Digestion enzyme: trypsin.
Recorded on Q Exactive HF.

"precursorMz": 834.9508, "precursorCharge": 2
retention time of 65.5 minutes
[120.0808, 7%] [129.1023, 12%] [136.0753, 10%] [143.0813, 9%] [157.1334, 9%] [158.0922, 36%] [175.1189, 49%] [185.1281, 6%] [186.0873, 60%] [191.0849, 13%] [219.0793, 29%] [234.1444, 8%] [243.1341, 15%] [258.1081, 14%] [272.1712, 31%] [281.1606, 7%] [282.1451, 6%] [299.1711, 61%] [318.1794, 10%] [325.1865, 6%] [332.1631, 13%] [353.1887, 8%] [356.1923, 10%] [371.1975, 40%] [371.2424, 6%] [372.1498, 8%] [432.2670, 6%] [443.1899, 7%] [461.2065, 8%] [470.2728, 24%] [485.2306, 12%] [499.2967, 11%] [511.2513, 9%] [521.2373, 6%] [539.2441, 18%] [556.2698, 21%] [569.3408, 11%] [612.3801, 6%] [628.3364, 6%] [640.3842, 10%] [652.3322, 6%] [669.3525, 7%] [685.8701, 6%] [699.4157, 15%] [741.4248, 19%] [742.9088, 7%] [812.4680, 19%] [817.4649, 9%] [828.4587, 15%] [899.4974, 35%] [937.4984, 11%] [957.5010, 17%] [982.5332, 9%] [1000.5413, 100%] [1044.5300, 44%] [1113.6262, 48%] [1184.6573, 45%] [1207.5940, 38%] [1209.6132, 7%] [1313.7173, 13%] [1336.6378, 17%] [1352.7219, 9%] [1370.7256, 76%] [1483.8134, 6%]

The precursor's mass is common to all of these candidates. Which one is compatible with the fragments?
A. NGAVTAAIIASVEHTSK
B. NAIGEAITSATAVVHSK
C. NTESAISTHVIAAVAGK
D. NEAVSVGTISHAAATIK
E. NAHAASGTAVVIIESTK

B; NAIGEAITSATAVVHSK.

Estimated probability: 0.99
Fragment assignments:
* 1000.5413 = y10
* 1370.7256 = y14
* 299.1711 = b3
* 186.0873 = b2
* 1113.6262 = y11
* 1184.6573 = y12
* 371.1975 = y3
* 158.0922 = a2
* 899.4974 = y9
* 470.2728 = y4
* 556.2698 = b6
* 812.4680 = y8
* 741.4248 = y7
* 539.2441 = b6-NH3
* 258.1081 = internal GEA
* 1313.7173 = y13
* 129.1023 = y1-H2O
* 485.2306 = b5
* 569.3408 = y5
* 640.3842 = y6
* 356.1923 = b4
* 982.5332 = y10-H2O
* 157.1334 = internal AI-CO
* 1352.7219 = y14-H2O
* 353.1887 = y3-H2O
* 234.1444 = y2
* 669.3525 = b7
* 281.1606 = b3-H2O
* 1483.8134 = y15
* 685.8701 = y14++
* 652.3322 = b7-NH3
* 282.1451 = b3-NH3
* 185.1281 = internal AI
Likely also present: SMLEYSEESIQVPR, charge 2, m/z 834.40; its peaks: y1 175.1189, b2 219.0793, y2 272.1712, b3 332.1631, y3 371.2424, b4 461.2065, y4 499.2967, y5 612.3801, y6 699.4157, y7 828.4587, y8 957.5010, y9 1044.5300, y10 1207.5940, y11 1336.6378